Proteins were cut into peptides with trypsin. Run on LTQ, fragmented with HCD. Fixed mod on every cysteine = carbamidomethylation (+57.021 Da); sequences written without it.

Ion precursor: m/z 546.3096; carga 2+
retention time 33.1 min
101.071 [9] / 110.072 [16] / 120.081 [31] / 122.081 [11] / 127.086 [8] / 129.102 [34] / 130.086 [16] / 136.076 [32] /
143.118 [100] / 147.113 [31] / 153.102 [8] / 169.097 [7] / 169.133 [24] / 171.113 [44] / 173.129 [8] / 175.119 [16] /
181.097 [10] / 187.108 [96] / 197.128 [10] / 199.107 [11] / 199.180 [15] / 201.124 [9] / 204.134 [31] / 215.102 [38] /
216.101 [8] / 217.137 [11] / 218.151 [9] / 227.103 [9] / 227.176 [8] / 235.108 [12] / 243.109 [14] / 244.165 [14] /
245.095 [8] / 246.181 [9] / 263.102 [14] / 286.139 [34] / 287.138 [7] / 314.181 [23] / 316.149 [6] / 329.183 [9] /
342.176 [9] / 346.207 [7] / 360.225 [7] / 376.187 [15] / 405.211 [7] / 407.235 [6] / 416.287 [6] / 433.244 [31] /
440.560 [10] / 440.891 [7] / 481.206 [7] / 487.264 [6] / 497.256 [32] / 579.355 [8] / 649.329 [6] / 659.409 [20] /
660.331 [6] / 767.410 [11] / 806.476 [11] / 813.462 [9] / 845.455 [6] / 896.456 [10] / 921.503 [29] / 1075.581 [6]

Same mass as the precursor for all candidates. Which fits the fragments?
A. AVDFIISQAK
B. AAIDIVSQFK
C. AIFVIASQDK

Candidate A, AVDFIISQAK.

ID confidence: 99%
Peak assignments:
- y1 +K, 147.113
- y2 +A, 218.151
- y3 +Q, 346.207
- y4 +S, 433.244
- y6 +II, 659.409
- y7 +F, 806.476
- y8 +D, 921.503
- b2 +AV, 171.113
- b3 +D, 286.139
- y1-H2O, 129.102
- y1-NH3, 130.086
- y2-NH3, 201.124
- y3-NH3, 329.183
- b2-H2O, 153.102
- a2, 143.118
- int. DFI, 376.187
- imm Q, 101.071
- imm F, 120.081